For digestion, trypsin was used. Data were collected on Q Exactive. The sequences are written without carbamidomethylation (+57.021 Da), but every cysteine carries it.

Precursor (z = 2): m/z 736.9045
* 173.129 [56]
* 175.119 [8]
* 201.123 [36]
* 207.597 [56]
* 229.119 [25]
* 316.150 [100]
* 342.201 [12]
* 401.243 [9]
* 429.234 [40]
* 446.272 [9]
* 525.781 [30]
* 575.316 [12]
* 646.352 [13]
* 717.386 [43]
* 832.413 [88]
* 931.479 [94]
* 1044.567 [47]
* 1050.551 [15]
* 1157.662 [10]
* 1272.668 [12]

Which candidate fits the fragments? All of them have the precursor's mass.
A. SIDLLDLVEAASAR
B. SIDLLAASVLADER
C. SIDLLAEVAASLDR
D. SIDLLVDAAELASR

D fits best.

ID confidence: 0.99
Peak identities: a(2) at 173.129, y(1) at 175.119, b(2) at 201.123, int ID at 229.119, b(3) at 316.150, int IDL at 342.201, b(4) at 429.234, y(4) at 446.272, y(5) at 575.316, y(6) at 646.352, y(7) at 717.386, y(8) at 832.413, y(9) at 931.479, y(10) at 1044.567, y(11) at 1157.662, y(12) at 1272.668